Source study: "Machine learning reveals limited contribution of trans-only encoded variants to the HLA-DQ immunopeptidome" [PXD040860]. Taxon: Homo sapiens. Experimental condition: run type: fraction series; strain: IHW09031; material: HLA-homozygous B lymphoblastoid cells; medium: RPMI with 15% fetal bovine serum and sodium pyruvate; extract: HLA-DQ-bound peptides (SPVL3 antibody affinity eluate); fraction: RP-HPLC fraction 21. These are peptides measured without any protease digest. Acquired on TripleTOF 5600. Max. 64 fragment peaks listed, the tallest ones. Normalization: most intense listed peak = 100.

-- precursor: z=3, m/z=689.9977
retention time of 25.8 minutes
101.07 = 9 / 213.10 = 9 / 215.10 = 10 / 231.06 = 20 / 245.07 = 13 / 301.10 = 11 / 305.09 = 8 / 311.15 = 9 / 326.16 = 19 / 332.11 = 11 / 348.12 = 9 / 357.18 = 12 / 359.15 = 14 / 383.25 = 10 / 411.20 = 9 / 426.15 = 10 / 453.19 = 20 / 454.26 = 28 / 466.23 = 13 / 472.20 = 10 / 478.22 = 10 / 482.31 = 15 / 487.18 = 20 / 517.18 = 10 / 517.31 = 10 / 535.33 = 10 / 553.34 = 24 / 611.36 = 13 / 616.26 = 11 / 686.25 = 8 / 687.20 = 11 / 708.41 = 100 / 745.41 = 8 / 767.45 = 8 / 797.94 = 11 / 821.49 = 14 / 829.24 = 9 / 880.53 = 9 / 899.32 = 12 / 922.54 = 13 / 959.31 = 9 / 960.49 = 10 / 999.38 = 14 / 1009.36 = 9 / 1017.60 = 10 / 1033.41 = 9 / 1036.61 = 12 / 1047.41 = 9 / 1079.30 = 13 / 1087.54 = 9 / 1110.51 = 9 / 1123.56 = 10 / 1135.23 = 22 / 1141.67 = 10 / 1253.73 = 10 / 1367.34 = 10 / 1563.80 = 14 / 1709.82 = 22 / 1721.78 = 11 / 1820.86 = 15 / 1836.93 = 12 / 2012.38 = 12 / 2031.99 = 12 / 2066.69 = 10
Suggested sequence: DDQDSEDEVLTIPEVKVH [99%]
Formula: C87H138N22O36; Intensity explained: 37%; Bond coverage: 9 of 17; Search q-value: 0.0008; Protein match: Cation-independent mannose-6-phosphate receptor (IGF2R, P11717); Taxon: Homo sapiens; Precursor neutral mass: 2066.971 Da
Peaks accounted for:
mz,ion
101.07,immonium Q
231.06,b2
332.11,internal DSE
383.25,y3
454.26,internal PEVK
482.31,y4
553.34,internal PEVKV
611.36,y5
708.41,y6
745.41,y13-H2O++
797.94,y14++
821.49,y7
922.54,y8
1017.60,y9-H2O
1709.82,y15
1820.86,y16-NH3